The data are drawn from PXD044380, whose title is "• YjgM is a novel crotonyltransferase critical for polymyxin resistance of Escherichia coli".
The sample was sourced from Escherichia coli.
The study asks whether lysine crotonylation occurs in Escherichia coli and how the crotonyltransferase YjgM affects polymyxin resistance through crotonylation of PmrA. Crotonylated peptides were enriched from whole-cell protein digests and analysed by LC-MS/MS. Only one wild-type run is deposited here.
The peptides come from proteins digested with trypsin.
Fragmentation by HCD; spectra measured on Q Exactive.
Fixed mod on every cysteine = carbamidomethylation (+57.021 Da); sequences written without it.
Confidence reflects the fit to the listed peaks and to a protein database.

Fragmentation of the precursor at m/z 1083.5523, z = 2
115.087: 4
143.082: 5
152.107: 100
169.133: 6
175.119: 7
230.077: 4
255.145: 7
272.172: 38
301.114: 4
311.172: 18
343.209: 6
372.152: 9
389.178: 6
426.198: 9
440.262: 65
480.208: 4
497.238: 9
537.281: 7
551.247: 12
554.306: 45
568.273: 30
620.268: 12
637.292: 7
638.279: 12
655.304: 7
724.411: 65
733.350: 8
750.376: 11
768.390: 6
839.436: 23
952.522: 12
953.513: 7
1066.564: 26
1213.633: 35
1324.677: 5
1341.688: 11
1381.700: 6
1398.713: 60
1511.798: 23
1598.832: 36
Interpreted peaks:
175.119	y1 +R
272.172	y2 +P
343.209	y3 +A
440.262	y4 +P
554.306	y5 +N
724.411	y7 +GI
839.436	y8 +D
952.522	y9 +L
1066.564	y10 +N
1213.633	y11 +F
1341.688	y12 +Q
1398.713	y13 +G
1511.798	y14 +L
1598.832	y15 +S
143.082	b2 +AA
372.152	b4 +DN
568.273	b5 +K[+68.0262]
655.304	b6 +S
768.390	b7 +L
255.145	y2-17
537.281	y5-17
1324.677	y12-17
551.247	b5-17
637.292	b6-18
638.279	b6-17
750.376	b7-18
115.087	a2
230.077	int(DN)
301.114	int(ADN)
311.172	int(NK[+68.0262])
426.198	int(DNK[+68.0262])
497.238	int(ADNK[+68.0262])
Peptide candidates: {"AADNK[+68.0262]SLGQFNLDGINPAPR": "confident, 99%"}
Chemical formula: C94H148N28O31
Theoretical neutral mass: 2165.0865 Da
Error: +1.6 ppm
Explained intensity: 81%
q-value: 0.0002
Taxon: Escherichia coli
Neutral mass: 2165.090 Da